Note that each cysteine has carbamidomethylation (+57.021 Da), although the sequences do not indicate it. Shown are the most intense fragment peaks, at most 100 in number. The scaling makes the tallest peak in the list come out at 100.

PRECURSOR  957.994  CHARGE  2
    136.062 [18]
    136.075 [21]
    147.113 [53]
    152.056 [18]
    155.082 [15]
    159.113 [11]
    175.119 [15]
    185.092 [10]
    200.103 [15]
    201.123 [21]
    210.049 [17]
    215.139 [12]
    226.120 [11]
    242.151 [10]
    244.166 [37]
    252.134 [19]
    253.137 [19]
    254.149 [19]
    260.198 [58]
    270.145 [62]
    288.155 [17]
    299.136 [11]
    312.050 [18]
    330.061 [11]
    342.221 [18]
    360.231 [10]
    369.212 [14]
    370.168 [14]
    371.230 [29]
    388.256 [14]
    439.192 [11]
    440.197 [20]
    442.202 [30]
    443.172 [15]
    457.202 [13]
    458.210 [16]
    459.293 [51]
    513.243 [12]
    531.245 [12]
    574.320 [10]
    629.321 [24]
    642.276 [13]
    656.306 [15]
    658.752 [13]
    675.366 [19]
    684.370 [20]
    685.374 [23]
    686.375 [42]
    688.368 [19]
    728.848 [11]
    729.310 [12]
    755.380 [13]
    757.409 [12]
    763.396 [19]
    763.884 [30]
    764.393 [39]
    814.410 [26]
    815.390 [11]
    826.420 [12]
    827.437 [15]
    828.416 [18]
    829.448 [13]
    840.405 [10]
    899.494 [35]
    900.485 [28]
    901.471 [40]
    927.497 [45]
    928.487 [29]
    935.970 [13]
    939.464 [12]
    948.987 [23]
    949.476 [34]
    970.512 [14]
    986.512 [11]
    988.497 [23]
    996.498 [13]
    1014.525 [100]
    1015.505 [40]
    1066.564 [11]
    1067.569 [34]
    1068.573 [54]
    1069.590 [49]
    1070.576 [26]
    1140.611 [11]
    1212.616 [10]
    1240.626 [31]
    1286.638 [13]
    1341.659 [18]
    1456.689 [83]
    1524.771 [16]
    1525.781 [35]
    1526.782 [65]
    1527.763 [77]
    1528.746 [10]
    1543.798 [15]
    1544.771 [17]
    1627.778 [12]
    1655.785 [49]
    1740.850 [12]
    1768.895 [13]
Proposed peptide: TIREEGQISPQ(deam)TDAQLK (0.98)
Protein match: ATP synthase subunit alpha, mitochondrial (atp-1, Q9XXK1); Observed mass: 1913.973 Da
Fragment matches: y1 (147.113); y2 (260.198); y3 (388.256); y4 (459.293); y5 (574.320); y6 (675.366); y8 (901.471); y9 (988.497); y12 (1286.638); y14 (1544.771); b2 (215.139); b5 (629.321); b7 (814.410); b8 (927.497); b9 (1014.525); b11 (1240.626); b12 (1341.659); b13 (1456.689); b13^2 (728.848); b15 (1655.785); b16 (1768.895); y3-NH3 (371.230); y11-NH3 (1212.616); y14-H2O^2 (763.884); b9-H2O (996.498); a8 (899.494); precursor-H2O^2 (948.987); precursor-NH3^2 (949.476); internal-PQ(deam)TDAQ (642.276)

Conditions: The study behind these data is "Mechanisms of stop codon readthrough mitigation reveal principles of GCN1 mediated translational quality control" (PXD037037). Organisms in this study: Caenorhabditis elegans and Homo sapiens. Digestion was done with trypsin. MS/MS on Q Exactive HF, fragmentation by HCD.